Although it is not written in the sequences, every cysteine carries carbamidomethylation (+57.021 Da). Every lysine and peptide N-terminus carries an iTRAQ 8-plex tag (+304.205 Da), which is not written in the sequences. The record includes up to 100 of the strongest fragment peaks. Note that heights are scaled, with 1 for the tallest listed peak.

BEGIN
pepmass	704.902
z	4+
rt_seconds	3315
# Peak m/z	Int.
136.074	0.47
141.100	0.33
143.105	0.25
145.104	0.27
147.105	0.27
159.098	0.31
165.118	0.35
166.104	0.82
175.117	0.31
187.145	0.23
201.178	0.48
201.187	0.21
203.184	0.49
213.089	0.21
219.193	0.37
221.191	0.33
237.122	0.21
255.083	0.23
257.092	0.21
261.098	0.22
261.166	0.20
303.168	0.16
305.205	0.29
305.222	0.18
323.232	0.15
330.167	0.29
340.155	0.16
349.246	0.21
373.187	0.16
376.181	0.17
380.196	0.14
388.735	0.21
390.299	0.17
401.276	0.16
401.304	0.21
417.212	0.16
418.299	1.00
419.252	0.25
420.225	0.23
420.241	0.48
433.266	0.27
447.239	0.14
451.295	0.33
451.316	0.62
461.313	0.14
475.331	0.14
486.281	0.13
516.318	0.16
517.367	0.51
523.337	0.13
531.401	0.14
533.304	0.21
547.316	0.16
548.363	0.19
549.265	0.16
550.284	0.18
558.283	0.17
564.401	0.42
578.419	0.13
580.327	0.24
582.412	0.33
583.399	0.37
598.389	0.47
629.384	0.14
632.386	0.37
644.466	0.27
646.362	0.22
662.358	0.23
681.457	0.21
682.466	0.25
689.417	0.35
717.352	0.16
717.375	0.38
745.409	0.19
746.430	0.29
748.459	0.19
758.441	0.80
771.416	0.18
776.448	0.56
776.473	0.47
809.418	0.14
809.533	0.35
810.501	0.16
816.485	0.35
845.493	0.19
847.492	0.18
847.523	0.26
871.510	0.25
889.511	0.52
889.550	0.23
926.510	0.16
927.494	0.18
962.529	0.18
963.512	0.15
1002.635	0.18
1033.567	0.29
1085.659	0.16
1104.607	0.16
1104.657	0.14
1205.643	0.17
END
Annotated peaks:
ion	m/z
y1 +K	451.316
y2 +I	564.401
y4 +PD	776.473
b1 +L	418.299
b2 +V	517.367
b3 +D	632.386
b4 +G	689.417
b5 +S	776.448
b5-H2O	758.441
b6-H2O	871.510
b8-H2O	1085.659
a1	390.299
int. TLD	330.167
int. QFP	373.187
immonium Y	136.074
Best hit: LVDGSLLTLDTYLGQFPDIK
Probability: 90%
Elemental formula: C116[13C]14H210N28[15N]2O38
Theoretical neutral mass: 2815.5833 Da
Intensity explained: 24%
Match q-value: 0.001
Source protein: Amphiphysin (AMPH, A0ABI7X3D8)
Species: Felis catus
Order not shown by the fragments: L6-F16, P17-D18

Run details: The sample comes from Felis catus. Sample conditions: time: 7 days post-infection. Peptides were produced with trypsin as the protease. Spectra were acquired on TripleTOF 5600.